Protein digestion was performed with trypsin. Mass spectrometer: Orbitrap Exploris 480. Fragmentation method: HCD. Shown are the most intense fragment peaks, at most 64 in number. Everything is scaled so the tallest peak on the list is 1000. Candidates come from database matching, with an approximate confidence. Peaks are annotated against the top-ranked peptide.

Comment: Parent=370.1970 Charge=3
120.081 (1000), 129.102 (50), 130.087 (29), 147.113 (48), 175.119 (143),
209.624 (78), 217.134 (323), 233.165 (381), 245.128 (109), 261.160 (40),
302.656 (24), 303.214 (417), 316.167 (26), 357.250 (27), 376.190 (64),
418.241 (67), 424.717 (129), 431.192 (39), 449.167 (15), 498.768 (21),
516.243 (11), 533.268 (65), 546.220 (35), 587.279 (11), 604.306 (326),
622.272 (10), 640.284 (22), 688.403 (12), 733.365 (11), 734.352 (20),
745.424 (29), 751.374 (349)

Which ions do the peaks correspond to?
175.119: y1, 303.214: y2, 418.241: y3, 209.624: y3(2+), 533.268: y4, 604.306: y5, 302.656: y5(2+), 751.374: y6, 376.190: y6(2+), 424.717: y7(2+), 261.160: b2, 516.243: y4-17, 587.279: y5-17, 733.365: y6-18, 734.352: y6-17, 233.165: a2, 217.134: int. PF-28, 245.128: int. PF, 316.167: int. PFA, 431.192: int. PFAD, 449.167: int. FADD, 546.220: int. PFADD, 120.081: F immonium

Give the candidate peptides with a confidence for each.
FLPFADDKR 99%